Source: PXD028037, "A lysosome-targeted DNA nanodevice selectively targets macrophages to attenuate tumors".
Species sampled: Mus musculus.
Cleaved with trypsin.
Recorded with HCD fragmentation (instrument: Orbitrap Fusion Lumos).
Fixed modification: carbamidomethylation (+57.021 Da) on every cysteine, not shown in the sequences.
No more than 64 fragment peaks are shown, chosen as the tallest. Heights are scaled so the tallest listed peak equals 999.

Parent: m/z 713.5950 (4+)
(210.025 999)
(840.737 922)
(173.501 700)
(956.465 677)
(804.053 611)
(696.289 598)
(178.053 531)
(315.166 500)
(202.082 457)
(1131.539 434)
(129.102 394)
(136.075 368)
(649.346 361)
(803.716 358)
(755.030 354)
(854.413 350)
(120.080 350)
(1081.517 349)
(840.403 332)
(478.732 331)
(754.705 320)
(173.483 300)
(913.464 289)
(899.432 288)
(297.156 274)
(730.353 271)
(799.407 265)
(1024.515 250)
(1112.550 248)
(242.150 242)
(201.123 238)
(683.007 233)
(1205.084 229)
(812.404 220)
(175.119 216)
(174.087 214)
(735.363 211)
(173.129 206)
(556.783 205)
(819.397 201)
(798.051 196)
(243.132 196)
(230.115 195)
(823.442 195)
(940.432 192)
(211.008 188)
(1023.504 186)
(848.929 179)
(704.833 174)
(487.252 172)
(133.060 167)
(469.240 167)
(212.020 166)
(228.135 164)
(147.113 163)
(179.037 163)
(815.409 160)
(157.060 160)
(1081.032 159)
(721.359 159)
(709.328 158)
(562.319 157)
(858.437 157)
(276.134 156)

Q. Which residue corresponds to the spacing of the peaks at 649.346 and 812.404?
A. With a residue mass of 163.063, tyrosine (Y) matches the gap of 163.058.

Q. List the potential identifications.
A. NSIQFTDGYEVKEDIGVGSYSVCKR
Probability: 0.99

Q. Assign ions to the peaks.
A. imm. F 120.080, imm. Y 136.075, SI-28 internal 173.129, a(2) 174.087, y(1) 175.119, SI internal 201.123, b(2) 202.082, IQ internal 242.150, QF internal 276.134, b(3)-18 297.156, b(3) 315.166, y(8)^2 478.732, y(10)^2 556.783, y(4) 562.319, y(5) 649.346, precursor-17^4 709.328, y(13)^2 735.363, y(20)^3 754.705, y(14)^2 799.407, y(21)^3 803.716, y(21)^3 iso1 804.053, y(6) 812.404, y(15)^2 848.929, y(7) 899.432, y(16)^2 913.464, y(8) 956.465, y(18)^2 1023.504, y(19)^2 1081.032, y(10) 1112.550, y(20)^2 1131.539, y(21)^2 1205.084